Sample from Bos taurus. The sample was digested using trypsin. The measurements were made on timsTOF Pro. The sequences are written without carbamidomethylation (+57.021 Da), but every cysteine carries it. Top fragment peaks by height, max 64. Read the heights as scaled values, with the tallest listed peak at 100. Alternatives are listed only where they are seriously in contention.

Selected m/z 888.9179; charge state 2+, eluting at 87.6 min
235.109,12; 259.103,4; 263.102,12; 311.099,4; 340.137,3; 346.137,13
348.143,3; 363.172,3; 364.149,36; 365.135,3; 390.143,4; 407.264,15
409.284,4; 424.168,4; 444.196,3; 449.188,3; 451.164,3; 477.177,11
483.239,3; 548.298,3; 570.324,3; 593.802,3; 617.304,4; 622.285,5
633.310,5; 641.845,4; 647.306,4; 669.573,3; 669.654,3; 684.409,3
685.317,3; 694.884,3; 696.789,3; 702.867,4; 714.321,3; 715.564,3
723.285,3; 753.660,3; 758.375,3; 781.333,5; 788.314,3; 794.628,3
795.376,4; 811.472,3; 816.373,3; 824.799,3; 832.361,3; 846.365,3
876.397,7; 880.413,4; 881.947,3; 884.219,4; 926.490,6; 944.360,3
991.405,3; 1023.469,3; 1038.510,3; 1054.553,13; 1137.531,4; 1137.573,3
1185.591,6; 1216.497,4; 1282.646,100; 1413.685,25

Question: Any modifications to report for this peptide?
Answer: No modifications to list.

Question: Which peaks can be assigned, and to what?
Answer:
m/z 235.109: a2
m/z 263.102: b2
m/z 346.137: b3-H2O
m/z 364.149: b3
m/z 407.264: y3
m/z 477.177: b4-H2O
m/z 570.324: y4
m/z 633.310: y10-NH3++
m/z 723.285: b6
m/z 811.472: y6
m/z 926.490: y7
m/z 1054.553: y8
m/z 1185.591: y9
m/z 1282.646: y10
m/z 1413.685: y11

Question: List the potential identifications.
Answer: DFTMPMQDQLYFIK
Posterior probability: 0.99

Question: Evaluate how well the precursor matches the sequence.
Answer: By calculation the m/z is 888.9204, which means an error of -2.8 ppm.

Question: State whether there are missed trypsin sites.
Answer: None.